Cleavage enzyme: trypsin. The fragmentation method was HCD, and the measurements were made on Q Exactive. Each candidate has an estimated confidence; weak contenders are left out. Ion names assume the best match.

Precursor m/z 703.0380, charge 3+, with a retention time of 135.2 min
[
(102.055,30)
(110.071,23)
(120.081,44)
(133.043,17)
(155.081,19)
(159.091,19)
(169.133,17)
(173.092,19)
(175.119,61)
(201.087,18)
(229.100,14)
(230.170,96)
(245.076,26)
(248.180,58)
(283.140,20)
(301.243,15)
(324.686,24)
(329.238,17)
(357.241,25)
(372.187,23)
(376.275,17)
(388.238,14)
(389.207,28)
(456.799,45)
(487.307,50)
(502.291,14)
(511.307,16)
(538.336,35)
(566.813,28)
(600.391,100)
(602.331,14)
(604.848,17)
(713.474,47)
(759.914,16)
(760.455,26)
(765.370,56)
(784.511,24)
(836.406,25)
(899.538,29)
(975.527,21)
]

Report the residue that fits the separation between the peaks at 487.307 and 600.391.
The gap is 113.084, which matches leucine or isoleucine (L/I), residue mass 113.084.

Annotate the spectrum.
immonium E	102.055
immonium F	120.081
y1	175.119
intact tag	230.170
b2	388.238
b3	487.307
b4	600.391
b5	713.474
y6	765.370
b6	784.511
y7	836.406
b7	899.538

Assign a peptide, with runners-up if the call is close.
1) (tmt)-SAVLLADEATAAPMFTNR, almost certain, 99%

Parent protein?
A-kinase anchor protein 13 (Akap13, E9Q394), residues 1839 to 1856.

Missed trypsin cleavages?
No.

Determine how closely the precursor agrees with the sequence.
From the calculated m/z, 703.0400, an error of -2.9 ppm follows.